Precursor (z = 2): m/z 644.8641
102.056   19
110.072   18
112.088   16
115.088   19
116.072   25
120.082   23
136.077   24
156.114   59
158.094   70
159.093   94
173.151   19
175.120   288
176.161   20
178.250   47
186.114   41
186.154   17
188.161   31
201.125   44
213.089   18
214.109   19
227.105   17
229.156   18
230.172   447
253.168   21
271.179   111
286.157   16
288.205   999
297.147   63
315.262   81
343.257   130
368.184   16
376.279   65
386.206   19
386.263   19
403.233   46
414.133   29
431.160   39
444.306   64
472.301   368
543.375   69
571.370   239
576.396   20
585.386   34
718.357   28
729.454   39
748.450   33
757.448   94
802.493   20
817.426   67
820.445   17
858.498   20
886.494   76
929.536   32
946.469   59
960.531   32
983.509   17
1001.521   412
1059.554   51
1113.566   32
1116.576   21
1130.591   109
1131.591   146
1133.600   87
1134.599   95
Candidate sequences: {"(tmt)-LEVWEDLR": "99%"}
Mods: a TMT 6/10/11-plex tag on the N-terminus; Elemental formula: C56[13C]4H94N13[15N]O17; Intensity explained: 74%; Bond coverage: 7 of 7; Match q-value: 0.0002; Protein match: Uncharacterized protein (Dhaf_1557, B8FP82); Location: 148-155; Protein's organism: Desulfitobacterium hafniense; Neutral mass: 1287.714 Da
Labelled peaks:
102.056   19 imm E
110.072   18 unknown
112.088   16 imm R-NH3
115.088   19 unknown
116.072   25 unknown
120.082   23 unknown
136.077   24 unknown
156.114   59 unknown
158.094   70 y1-NH3
159.093   94 imm W
173.151   19 unknown
175.120   288 y1
176.161   20 unknown
178.250   47 unknown
186.114   41 unknown
186.154   17 unknown
188.161   31 unknown
201.125   44 unknown
213.089   18 unknown
214.109   19 unknown
227.105   17 unknown
229.156   18 unknown
230.172   447 cleaved tag
253.168   21 unknown
271.179   111 y2-NH3
286.157   16 VW internal
288.205   999 y2
297.147   63 unknown
315.262   81 a1
343.257   130 b1
368.184   16 unknown
376.279   65 unknown
386.206   19 y3-NH3
386.263   19 unknown
403.233   46 y3
414.133   29 unknown
431.160   39 WED internal
444.306   64 a2
472.301   368 b2
543.375   69 a3
571.370   239 b3
576.396   20 unknown
585.386   34 unknown
718.357   28 y5
729.454   39 a4
748.450   33 unknown
757.448   94 b4
802.493   20 unknown
817.426   67 y6
820.445   17 unknown
858.498   20 a5
886.494   76 b5
929.536   32 unknown
946.469   59 y7
960.531   32 unknown
983.509   17 b6-H2O
1001.521   412 b6
1059.554   51 unknown
1113.566   32 unknown
1116.576   21 unknown
1130.591   109 unknown
1131.591   146 unknown
1133.600   87 unknown
1134.599   95 unknown
Looks chimeric with: (tmt)-IELYPDVAPETVK(tmt), 3+, precursor 644.71. Ions: 376.28 (y1), 576.40 (y3), 585.39 (b3), 748.45 (b4), 802.49 (y5), 960.53 (b6)

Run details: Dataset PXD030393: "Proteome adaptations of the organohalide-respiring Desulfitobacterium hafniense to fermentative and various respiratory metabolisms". Organism(s): Desulfitobacterium hafniense DCB-2. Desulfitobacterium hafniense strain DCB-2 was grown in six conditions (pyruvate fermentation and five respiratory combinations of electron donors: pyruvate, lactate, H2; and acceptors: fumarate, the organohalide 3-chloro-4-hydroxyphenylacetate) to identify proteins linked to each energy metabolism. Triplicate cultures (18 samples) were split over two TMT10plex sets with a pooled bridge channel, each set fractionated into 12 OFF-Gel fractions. Sample details: strain: DCB-2; material: cells; extract: OFF-Gel peptide fraction; fraction: 01. Protease used: trypsin. Mass spectrometer Orbitrap Fusion Lumos, fragmentation HCD.